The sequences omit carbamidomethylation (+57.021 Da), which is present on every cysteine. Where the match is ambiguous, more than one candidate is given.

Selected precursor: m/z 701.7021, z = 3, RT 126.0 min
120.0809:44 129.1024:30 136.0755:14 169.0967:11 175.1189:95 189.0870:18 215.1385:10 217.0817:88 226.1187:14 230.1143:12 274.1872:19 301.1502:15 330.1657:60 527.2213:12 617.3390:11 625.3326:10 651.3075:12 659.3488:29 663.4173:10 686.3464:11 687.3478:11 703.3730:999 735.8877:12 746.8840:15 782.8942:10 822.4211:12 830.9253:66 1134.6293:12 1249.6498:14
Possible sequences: {"SELLPAGWN(+0.98)NNKDLYVLR": "75%", "SELLPAGWNN(+0.98)NKDLYVLR": "5%", "SELLPAGWNNN(+0.98)KDLYVLR": "5%"}
Same sequence; the site is what is uncertain.
Protein: Proteasome inhibitor PI31 subunit (PSMF1, Q92530); Precursor neutral mass: 2102.084 Da
Peak assignments for the leading candidate:
mz,ion
175.1189,y(1)
663.4173,y(5)
1134.6293,y(9)
1249.6498,y(10)
625.3326,y(10)++
746.8840,y(12)++
830.9253,y(14)++
217.0817,b(2)
330.1657,b(3)
822.4211,y(14)-NH3++
189.0870,a(2)
226.1187,PAG internal
527.2213,PAGWN(+0.98) internal
136.0755,immonium Y

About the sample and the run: Material from Homo sapiens was analysed. Sample details: strain: primary erythroid progenitor (CFU-E) cells; material: whole cell lysate; clinical group: healthy donor; treatment: unstimulated, growth factor deprived; method: label-free LC-MS/MS, Q Exactive. The peptides come from proteins digested with trypsin. Fragmentation was done with HCD.